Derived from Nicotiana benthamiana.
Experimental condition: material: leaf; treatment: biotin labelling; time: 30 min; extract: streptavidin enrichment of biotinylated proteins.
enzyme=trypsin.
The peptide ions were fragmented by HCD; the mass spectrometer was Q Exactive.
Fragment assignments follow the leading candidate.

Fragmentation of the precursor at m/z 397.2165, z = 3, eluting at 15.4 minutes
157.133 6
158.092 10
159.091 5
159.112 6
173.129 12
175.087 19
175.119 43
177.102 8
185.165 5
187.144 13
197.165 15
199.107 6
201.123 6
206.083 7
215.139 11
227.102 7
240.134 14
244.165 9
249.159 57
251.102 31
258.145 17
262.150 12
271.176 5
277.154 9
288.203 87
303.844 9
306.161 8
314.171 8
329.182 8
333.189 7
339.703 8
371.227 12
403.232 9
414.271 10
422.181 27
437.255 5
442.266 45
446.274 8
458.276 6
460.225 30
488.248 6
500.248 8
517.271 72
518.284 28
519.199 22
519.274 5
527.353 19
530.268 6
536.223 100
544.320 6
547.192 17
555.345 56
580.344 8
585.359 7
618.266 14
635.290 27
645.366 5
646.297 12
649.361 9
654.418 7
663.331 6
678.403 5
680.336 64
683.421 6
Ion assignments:
m/z 158.092: y1-NH3
m/z 175.119: y1
m/z 240.134: b2-H2O
m/z 258.145: b2
m/z 262.150: y2
m/z 314.171: int EAI
m/z 329.182: b3
m/z 414.271: a4
m/z 422.181: y3
m/z 442.266: b4
m/z 519.199: y4-NH3
m/z 527.353: a5
m/z 536.223: y4
m/z 555.345: b5
m/z 618.266: y5-NH3
m/z 635.290: y5
m/z 654.418: b6
Top hit: KEAILVNC[+57.0215]SR
Estimated probability: 99%
Lower-ranked matches: none
Monoisotopic mass: 1188.6285 Da
Share of listed intensity explained: 39%
Neutral mass: 1188.628 Da
Stretches of unproven order: K1-E2